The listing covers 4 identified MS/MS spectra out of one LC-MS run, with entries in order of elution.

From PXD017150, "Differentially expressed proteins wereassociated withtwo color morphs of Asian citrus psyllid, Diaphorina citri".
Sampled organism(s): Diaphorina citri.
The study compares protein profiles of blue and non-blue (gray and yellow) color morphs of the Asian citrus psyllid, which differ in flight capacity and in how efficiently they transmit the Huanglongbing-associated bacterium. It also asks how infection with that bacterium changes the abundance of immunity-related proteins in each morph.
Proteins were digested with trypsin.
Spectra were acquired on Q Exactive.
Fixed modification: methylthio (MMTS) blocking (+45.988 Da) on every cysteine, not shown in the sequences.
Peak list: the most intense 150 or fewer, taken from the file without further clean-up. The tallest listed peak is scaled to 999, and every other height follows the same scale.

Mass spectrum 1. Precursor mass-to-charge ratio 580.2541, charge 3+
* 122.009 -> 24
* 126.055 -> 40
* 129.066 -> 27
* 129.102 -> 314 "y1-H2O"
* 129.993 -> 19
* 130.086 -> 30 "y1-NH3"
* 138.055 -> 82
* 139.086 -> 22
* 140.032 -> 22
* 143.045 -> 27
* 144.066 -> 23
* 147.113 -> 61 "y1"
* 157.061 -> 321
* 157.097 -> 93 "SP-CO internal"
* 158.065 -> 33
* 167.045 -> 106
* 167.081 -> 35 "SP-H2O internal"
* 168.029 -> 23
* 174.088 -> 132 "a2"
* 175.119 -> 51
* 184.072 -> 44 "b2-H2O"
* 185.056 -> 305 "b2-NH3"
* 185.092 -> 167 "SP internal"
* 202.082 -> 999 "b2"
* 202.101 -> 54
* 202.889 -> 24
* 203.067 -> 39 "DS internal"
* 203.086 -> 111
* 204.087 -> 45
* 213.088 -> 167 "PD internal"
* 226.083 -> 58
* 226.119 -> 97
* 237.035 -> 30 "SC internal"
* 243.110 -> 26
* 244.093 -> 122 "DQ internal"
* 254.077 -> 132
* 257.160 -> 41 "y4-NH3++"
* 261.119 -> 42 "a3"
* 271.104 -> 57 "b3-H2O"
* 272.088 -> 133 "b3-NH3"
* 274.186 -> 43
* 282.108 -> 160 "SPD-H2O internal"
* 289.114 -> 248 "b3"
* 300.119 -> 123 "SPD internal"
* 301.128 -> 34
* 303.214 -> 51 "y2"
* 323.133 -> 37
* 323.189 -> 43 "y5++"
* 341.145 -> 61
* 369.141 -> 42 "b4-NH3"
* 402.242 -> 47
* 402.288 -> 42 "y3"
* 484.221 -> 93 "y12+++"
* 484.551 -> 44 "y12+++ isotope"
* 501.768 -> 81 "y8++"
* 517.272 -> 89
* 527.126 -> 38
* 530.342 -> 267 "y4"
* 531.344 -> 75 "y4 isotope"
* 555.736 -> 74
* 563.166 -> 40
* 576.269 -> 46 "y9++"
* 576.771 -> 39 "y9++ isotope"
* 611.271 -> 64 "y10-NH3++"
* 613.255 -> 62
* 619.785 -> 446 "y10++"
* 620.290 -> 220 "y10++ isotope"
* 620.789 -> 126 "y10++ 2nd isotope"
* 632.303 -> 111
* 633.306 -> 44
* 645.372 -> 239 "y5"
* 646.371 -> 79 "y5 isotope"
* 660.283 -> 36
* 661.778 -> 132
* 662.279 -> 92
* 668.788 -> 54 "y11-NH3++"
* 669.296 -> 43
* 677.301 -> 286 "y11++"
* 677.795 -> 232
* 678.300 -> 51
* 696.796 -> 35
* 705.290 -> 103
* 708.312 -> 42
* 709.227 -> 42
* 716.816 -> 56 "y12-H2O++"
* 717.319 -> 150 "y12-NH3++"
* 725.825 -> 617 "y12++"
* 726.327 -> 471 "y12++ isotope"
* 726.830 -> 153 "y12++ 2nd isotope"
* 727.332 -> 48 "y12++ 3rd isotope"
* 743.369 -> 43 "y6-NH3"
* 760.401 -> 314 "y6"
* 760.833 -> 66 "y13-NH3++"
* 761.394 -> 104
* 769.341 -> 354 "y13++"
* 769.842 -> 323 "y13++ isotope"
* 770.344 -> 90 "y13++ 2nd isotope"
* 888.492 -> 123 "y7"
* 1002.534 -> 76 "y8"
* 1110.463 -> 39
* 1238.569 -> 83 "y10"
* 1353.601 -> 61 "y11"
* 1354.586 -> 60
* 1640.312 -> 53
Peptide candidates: {"SNSPDSCNKDDQVRK": 0.99}
Monoisotopic mass: 1737.7410 Da; Error: -0.3 ppm; Order taken from the database: S1-N2

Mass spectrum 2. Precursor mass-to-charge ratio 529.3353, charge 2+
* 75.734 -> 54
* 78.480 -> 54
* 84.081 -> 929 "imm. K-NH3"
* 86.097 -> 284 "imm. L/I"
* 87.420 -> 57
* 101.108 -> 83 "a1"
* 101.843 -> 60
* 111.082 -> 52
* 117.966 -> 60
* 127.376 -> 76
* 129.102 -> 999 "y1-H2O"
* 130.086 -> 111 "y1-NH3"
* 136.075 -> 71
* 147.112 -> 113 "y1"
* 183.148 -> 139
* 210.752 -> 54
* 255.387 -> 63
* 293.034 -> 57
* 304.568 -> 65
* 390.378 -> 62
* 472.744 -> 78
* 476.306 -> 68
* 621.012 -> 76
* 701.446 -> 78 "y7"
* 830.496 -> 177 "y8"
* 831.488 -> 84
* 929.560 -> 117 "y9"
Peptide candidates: {"KVEVAVATLK": 0.90}
Monoisotopic mass: 1056.6543 Da; Error: +1.7 ppm; Order taken from the database: V4-L9

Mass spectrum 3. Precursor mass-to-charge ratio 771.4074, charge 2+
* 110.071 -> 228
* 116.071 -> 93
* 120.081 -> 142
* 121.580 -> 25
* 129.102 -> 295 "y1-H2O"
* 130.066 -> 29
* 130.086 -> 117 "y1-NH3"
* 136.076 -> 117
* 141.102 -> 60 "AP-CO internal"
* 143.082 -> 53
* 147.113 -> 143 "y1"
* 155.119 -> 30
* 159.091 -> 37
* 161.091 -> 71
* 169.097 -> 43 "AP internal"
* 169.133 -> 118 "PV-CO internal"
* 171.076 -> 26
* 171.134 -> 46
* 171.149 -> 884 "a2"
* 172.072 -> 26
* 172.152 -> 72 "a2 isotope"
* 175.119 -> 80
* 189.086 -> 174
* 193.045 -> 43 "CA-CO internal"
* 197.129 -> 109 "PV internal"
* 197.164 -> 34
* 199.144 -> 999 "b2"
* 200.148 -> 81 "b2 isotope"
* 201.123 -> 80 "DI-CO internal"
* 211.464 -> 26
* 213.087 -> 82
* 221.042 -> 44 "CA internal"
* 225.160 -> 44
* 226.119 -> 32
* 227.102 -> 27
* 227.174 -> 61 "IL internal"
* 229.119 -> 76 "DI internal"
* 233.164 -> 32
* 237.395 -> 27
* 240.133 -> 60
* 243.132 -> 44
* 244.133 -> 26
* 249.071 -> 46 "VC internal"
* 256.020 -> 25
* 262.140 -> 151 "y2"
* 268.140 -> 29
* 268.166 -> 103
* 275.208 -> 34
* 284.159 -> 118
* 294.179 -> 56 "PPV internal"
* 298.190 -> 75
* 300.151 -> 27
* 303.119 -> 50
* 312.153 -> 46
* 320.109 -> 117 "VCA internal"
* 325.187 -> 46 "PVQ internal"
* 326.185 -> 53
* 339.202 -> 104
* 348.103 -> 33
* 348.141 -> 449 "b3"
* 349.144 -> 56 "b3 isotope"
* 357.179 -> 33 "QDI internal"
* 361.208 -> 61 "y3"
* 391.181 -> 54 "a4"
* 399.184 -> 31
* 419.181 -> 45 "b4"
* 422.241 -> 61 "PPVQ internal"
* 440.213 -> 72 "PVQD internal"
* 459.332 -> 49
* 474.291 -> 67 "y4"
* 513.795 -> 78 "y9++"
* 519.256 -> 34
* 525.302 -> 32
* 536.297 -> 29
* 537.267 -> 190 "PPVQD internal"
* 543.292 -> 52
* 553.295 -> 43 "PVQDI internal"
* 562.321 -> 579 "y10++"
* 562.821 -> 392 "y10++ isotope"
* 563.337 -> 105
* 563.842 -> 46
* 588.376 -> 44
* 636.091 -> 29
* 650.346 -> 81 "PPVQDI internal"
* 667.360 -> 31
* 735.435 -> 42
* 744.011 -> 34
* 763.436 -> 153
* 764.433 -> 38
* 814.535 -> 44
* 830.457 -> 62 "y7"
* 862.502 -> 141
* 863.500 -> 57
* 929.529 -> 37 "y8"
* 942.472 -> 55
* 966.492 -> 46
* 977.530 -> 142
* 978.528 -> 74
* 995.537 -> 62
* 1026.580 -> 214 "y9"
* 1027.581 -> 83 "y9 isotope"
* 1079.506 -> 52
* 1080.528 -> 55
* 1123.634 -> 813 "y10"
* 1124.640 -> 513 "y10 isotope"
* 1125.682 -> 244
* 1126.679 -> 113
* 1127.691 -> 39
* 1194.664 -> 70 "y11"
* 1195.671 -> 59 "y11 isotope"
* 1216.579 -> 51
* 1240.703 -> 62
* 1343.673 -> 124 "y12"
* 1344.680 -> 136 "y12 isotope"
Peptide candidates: {"VVCAPPVQDILVDK": 0.99}
Monoisotopic mass: 1540.7993 Da; Error: +0.6 ppm; Order taken from the database: Q8-I10

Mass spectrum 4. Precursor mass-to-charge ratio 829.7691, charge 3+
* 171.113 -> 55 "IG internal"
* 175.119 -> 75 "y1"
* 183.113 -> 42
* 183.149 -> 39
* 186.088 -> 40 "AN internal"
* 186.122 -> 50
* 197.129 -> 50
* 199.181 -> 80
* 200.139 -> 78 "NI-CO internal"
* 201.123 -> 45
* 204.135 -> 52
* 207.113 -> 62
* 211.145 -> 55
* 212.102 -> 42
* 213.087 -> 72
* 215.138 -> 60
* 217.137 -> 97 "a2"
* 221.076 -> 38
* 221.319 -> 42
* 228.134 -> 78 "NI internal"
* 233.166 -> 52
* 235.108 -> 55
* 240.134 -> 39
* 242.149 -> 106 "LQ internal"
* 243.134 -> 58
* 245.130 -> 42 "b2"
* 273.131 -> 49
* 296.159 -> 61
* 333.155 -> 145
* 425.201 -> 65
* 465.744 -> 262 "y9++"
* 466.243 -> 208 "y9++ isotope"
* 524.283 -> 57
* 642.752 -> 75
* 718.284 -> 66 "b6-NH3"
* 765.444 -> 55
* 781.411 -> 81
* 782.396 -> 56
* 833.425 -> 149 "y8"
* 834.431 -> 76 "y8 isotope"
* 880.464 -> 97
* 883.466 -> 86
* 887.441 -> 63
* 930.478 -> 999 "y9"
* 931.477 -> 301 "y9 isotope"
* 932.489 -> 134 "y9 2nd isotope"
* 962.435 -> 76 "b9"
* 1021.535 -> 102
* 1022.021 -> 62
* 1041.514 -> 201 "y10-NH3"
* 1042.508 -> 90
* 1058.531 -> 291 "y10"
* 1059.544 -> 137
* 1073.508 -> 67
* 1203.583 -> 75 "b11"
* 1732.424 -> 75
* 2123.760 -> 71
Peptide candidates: {"MLDFNNIGGLQLIQPPANTAFGR": 0.90}
Monoisotopic mass: 2486.2740 Da; Error: +4.6 ppm; Order taken from the database: M1-L2, D3-G9, L10-Q11, P16-G22